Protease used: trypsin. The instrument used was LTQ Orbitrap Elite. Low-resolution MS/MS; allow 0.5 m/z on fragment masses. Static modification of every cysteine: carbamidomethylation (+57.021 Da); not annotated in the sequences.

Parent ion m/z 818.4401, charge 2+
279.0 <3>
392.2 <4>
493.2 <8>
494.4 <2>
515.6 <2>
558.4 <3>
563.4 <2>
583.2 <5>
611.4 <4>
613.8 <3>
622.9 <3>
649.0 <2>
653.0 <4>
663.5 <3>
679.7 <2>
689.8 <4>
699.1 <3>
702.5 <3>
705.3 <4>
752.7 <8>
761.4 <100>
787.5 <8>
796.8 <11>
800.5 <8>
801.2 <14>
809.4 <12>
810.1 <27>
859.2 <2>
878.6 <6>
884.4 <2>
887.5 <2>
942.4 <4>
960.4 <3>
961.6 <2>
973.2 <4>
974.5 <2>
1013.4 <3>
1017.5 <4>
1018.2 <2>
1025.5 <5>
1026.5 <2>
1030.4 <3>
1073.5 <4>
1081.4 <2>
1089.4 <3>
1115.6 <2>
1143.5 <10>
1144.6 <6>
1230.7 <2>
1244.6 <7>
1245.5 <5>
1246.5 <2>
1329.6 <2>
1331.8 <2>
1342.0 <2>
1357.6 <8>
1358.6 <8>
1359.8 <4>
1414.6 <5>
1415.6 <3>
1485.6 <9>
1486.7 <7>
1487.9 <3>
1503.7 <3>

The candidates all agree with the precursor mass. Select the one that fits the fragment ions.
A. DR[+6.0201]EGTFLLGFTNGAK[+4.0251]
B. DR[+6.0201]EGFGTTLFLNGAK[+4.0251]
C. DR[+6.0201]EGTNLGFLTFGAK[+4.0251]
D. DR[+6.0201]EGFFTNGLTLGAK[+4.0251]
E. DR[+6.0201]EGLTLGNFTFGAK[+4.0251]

D, namely DR[+6.0201]EGFFTNGLTLGAK[+4.0251]. For the b and y ions, the match counts are 8 for A, 10 for B, 8 for C, 20 for D and 7 for E.

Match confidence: firm
Fragment annotation:
392.2,y4
493.2,y5
663.5,y7
878.6,y9
1025.5,y10
1358.6,y13
761.4,y14++
859.2,b7
1030.4,b9
1143.5,b10
1244.6,b11
1357.6,b12
1414.6,b13
1485.6,b14
1013.4,b9-NH3
583.2,a5
1329.6,a12
809.4,prec-H2O++
810.1,prec-NH3++
494.4,y5 isotope
1026.5,y10 isotope
1144.6,b10 isotope
1245.5,b11 isotope
1359.8,y13 isotope
1415.6,b13 isotope
1486.7,b14 isotope